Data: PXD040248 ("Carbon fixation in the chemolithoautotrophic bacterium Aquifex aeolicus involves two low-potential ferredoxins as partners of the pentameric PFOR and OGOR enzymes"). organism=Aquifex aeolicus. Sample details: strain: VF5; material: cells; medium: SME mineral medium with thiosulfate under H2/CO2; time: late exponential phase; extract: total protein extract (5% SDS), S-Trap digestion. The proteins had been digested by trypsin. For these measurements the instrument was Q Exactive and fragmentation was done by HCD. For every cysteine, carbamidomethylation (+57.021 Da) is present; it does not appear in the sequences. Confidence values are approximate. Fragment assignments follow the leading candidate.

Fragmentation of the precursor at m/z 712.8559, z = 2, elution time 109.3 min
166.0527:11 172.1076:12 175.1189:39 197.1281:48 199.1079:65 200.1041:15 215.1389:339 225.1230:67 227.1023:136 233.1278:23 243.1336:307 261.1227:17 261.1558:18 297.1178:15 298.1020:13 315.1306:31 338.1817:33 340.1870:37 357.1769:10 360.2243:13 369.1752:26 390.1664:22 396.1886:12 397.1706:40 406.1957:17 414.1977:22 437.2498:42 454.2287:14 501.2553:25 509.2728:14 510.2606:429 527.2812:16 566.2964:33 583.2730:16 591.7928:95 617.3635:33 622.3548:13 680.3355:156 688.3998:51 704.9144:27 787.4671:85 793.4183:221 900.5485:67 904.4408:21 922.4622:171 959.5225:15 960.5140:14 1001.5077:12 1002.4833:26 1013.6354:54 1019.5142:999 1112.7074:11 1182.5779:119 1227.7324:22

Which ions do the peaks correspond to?
y1 +R 175.1189
y2 +Y 338.1817
y3 +V 437.2498
y4 +E 566.2964
y5 +N 680.3355
y6 +I 793.4183
y7 +E 922.4622
y8 +P 1019.5142
y8(2+) 510.2606
y9 +Y 1182.5779
y9(2+) 591.7928
b2 +EL 243.1336
b3 +Y 406.1957
y8-H2O 1001.5077
y8-NH3 1002.4833
y8-H2O(2+) 501.2553
y9-NH3(2+) 583.2730
b2-H2O 225.1230
a2 215.1389
int. PE-CO 199.1079
int. PE 227.1023
int. YP-CO 233.1278
int. YP 261.1227
int. PEI 340.1870
int. EIN 357.1769
int. YPE 390.1664
int. PEIN 454.2287

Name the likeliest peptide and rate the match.
ELYPEINEVYR
How sure: secure
Competing matches: none found

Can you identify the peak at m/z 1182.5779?
m/z 1182.5779 is due to y9, that is, the last 9 residues (YPEINEVYR), charge 1+.

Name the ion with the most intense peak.
Assignment for m/z 1019.5142: y8, i.e. the last 8 residues (PEINEVYR), charge 1+.

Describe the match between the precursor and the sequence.
The calculated value is m/z 712.8564, and the resulting error is -0.8 ppm.